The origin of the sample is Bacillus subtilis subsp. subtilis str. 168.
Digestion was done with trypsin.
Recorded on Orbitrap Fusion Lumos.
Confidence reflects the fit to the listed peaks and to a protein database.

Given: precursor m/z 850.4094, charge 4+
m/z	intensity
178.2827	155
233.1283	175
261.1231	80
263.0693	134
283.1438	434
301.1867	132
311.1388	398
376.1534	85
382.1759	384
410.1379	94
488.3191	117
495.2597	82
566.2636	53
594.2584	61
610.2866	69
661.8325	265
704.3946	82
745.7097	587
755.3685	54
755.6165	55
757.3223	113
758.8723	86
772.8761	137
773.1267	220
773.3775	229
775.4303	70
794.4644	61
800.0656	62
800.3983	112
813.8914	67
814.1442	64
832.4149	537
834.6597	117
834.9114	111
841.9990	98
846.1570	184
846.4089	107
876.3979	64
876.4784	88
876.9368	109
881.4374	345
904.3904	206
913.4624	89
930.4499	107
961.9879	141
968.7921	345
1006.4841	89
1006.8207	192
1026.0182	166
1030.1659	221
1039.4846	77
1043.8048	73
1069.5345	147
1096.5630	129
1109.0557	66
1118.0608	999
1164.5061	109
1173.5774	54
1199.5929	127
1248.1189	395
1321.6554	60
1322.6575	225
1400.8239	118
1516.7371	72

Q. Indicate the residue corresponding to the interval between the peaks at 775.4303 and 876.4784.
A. A gap of 101.0481 fits threonine (T), residue mass 101.0477.

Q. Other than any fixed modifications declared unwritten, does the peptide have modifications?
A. Yes, it bears oxidation on M6.

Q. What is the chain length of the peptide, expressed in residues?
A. Its length is 31 residues.

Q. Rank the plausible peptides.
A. FYALDM(ox)FPYPSGAGLHVGHPEGYTATDILSR (prob. 99%)

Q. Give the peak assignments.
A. 1118.0608 [y22(2+)] | 745.7097 [y22(3+)] | 832.4149 [y24(3+)] | 283.1438 [a2] | 311.1388 [b2] | 1248.1189 [y24(2+)] | 382.1759 [b3] | 881.4374 [y25(3+)] | 968.7921 [y27(3+)] | 661.8325 [y12(2+)] | 773.3775 [y29(4+)+2i] | 1322.6575 [y12] | 1030.1659 [y29(3+)] | 773.1267 [y29(4+)+i] | 904.3904 [b7] | 1006.8207 [y28(3+)+i] | 846.1570 [p-NH3(4+)] | 233.1283 [int(PY-CO)] | 1026.0182 [y20(2+)] | 1069.5345 [y21(2+)] | 961.9879 [y18(2+)] | 772.8761 [y29(4+)] | 263.0693 [int(DM(ox))] | 1096.5630 [y10] | 1199.5929 [y23(2+)] | 488.3191 [y4] | 757.3223 [b6] | 800.3983 [y23(3+)+i] | 1164.5061 [b9] | 876.9368 [y16(2+)] | 846.4089 [p-NH3(4+)+i] | 930.4499 [y26(3+)] | 410.1379 [int(DM(ox)F)] | 1006.4841 [y28(3+)] | 876.4784 [y8] | 758.8723 [y14(2+)] | 376.1534 [int(LDM(ox))] | 704.3946 [y6] | 495.2597 [b4] | 261.1231 [int(PY)] | 1516.7371 [y14] | 775.4303 [y7] | 610.2866 [b5] | 1109.0557 [y22-H2O(2+)] | 876.3979 [a7] | 800.0656 [y23(3+)] | 1321.6554 [y25(2+)]